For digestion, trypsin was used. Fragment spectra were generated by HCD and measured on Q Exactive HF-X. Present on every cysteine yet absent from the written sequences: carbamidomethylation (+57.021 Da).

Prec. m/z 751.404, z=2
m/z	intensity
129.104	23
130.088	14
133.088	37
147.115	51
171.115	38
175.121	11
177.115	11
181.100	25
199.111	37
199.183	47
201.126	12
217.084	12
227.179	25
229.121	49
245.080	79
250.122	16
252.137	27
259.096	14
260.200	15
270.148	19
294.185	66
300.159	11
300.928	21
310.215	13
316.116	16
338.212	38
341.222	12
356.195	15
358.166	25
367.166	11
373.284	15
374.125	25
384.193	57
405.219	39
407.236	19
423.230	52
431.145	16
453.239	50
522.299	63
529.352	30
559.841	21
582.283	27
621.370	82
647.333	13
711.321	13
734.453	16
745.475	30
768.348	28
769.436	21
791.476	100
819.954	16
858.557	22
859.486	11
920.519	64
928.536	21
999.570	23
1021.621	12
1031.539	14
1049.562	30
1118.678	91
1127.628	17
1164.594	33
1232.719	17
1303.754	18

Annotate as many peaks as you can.
147.12 y1 +K | 294.19 y2 +F | 423.23 y3 +E | 522.30 y4 +V | 621.37 y5 +V | 734.45 y6 +I | 791.48 y7 +G | 920.52 y8 +E | 1049.56 y9 +E | 1164.59 y10 +D | 338.21 b3 +[Gln->pyro-Glu]-QLL | 453.24 b4 +D | 582.28 b5 +E | 711.32 b6 +E | 768.35 b7 +G | 129.10 y1-18 | 130.09 y1-17 | 405.22 y3-18 | 310.22 a3 | 171.12 internal GI | 199.18 internal LL-28 | 201.13 internal LD-28 | 217.08 internal DE-28 | 227.18 internal LL | 229.12 internal LD | 245.08 internal DE | 259.10 internal EE | 300.16 internal EGI | 316.12 internal EEG | 358.17 internal LDE | 374.13 internal DEE | 431.15 internal DEEG

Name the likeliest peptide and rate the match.
[Gln->pyro-Glu]-QLLDEEGIVVEFK (confident, 99%)

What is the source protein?
DhaKLM operon coactivator DhaQ (CKN69_02455, A0A4R9CMS6, Carnobacterium divergens), residues 278 to 290.